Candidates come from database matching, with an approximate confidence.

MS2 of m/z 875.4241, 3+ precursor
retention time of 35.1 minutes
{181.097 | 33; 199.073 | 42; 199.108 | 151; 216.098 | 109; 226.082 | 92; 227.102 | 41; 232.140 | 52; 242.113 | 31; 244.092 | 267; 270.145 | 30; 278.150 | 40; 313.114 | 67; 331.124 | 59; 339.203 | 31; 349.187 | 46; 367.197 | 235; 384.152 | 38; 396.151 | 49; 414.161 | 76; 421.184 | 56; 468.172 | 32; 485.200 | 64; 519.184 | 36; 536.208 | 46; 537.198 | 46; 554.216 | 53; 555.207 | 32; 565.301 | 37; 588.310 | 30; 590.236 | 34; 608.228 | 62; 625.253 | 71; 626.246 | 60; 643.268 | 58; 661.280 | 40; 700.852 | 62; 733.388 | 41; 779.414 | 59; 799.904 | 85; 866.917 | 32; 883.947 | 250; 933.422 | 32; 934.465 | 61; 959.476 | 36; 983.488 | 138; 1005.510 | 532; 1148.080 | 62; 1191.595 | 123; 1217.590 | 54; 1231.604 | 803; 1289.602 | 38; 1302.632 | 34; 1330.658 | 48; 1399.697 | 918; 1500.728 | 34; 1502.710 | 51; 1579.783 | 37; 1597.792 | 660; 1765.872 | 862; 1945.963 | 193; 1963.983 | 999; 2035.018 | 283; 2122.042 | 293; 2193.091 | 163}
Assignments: 232.140 y2 +GR; 779.414 y7; 1005.510 y9 +PE; 1231.604 y11 +PE; 1302.632 y12 +A; 1399.697 y13 +P; 1500.728 y14 +T; 1597.792 y15 +P; 1765.872 y17 +PA; 1963.983 y19 +PT; 2035.018 y20 +A; 2122.042 y21 +S; 2193.091 y22 +A; 244.092 b2 +NE; 331.124 b3 +S; 590.236 b6 +TAS; 661.280 b7 +A; 1579.783 y15-18; 1945.963 y19-18; 226.082 b2-18; 313.114 b3-18; 414.161 b4-18; 485.200 b5-18; 643.268 b7-18; 216.098 a2; 181.097 int PT-18; 199.108 int PT; 227.102 int PE; 270.145 int APT; 367.197 int APTP; 565.301 int PTPAPT
Peptide: NESTASAPTPAPTPAPEPENTGFKGR
Probability correct: 99%
Modifications: none; Molecular formula: C112H174N32O41; Precursor error: -0.4 ppm; Explained intensity: 79%; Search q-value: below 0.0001; Observed mass: 2623.250 Da; Residues the ladder does not order: N1-E2, P8-T9, P10-A11, P16-E17, P18-E19, N20-K24, G25-R26

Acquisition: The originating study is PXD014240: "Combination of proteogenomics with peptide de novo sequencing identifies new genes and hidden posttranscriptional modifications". Material from Sordaria macrospora was analysed. Conditions of this sample: strain: R19027 (wild type); genotype: wild type; genome: PRJNA391581; material: mycelium; time: 7 days; medium: BMM liquid medium; method: trypsin digestion, pH 8. The proteins had been digested by trypsin.